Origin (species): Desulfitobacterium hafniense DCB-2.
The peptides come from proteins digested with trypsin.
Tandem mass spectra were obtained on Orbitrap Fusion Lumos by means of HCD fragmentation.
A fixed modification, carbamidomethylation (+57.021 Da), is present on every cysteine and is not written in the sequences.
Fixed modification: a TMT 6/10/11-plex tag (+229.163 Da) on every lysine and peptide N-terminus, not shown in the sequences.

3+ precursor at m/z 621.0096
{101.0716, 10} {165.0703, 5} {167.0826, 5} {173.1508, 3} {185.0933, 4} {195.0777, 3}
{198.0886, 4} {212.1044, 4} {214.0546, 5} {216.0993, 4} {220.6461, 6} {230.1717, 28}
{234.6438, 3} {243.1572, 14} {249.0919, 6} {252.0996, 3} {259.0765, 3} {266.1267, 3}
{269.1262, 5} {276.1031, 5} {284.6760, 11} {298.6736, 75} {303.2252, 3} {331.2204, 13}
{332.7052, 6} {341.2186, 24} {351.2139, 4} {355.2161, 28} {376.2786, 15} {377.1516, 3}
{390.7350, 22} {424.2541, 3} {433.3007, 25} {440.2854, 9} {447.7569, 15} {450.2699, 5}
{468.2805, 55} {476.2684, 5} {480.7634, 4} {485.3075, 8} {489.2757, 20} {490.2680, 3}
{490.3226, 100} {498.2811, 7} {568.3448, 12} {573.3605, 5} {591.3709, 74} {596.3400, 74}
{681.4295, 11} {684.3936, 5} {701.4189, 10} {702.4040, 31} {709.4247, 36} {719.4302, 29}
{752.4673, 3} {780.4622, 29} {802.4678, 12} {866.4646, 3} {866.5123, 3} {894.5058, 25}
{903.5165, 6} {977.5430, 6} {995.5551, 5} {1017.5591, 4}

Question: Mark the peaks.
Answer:
376.2786  y1 +K
433.3007  y2 +G
490.3226  y3 +G
591.3709  y4 +T
719.4302  y5 +Q
866.4646  y6 +M(ox)
331.2204  b1 +T
468.2805  b2 +H
234.6438  b2^2
596.3400  b3 +Q
298.6736  b3^2
709.4247  b4 +I
355.2161  b4^2
780.4622  b5 +A
390.7350  b5^2
894.5058  b6 +N
447.7569  b6^2
995.5551  b7 +T
498.2811  b7^2
573.3605  y4-H2O
701.4189  y5-H2O
702.4040  y5-NH3
351.2139  y5-H2O^2
802.4678  y6-CH4SO
903.5165  y7-CH4SO
1017.5591  y8-CH4SO
450.2699  b2-H2O
977.5430  b7-H2O
489.2757  b7-H2O^2
303.2252  a1
440.2854  a2
568.3448  a3
681.4295  a4
752.4673  a5
866.5123  a6
198.0886  int(NT-H2O)
216.0993  int(NT)
249.0919  int(TM(ox))
266.1267  int(HQ)
276.1031  int(M(ox)Q)
377.1516  int(TM(ox)Q)
101.0716  imm. Q
230.1717  whole tag

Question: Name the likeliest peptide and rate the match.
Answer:
1. THQIANTM(ox)QTGGK | near certain